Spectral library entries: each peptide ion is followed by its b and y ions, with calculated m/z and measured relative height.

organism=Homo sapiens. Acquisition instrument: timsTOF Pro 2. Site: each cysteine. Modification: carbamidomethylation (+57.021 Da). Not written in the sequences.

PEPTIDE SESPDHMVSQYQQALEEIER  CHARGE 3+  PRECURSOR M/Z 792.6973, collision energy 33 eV
[
401.167;65 b4
494.259;57 y8^2+
546.288;82 y4
631.261;100 b11^2+
653.253;22 b6
675.331;68 y5
695.291;77 b12^2+
759.320;65 b13^2+
784.293;48 b7
788.415;58 y6
859.452;46 y7
883.361;10 b8
970.393;49 b9
987.511;72 y8
1036.965;41 b18^2+
1036.989;35 y17^2+
1080.505;37 y18^2+
1098.452;54 b10
1115.569;38 y9
1261.515;27 b11
]

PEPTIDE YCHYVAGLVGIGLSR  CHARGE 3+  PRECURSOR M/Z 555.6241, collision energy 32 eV
[
375.235;60 y3
432.257;51 y4
545.341;88 y5
602.362;17 y6
624.224;61 b4
701.430;100 y7
723.292;87 b5
751.401;74 y14^2+
794.329;37 b6
851.350;38 b7
964.435;38 b8
]

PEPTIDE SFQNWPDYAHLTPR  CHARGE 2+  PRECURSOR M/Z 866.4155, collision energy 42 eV
[
477.209;100 b4
694.399;67 y6
857.463;11 y7
972.490;35 y8
1069.542;32 y9
1255.622;40 y10
]

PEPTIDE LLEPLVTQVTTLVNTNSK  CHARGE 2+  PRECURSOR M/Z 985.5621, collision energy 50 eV
[
227.175;44 b2
234.145;58 y2
348.188;38 y3
356.218;41 b3
449.235;66 y4
453.271;39 b4
563.278;100 y5
566.355;96 b5
662.347;44 y6
665.423;97 b6
766.471;87 b7
775.431;37 y7
876.479;60 y8
894.529;29 b8
977.526;85 y9
993.598;52 b9
1076.595;44 y10
1204.653;41 y11
1305.701;18 y12
1404.769;3 y13
1614.906;27 y15
]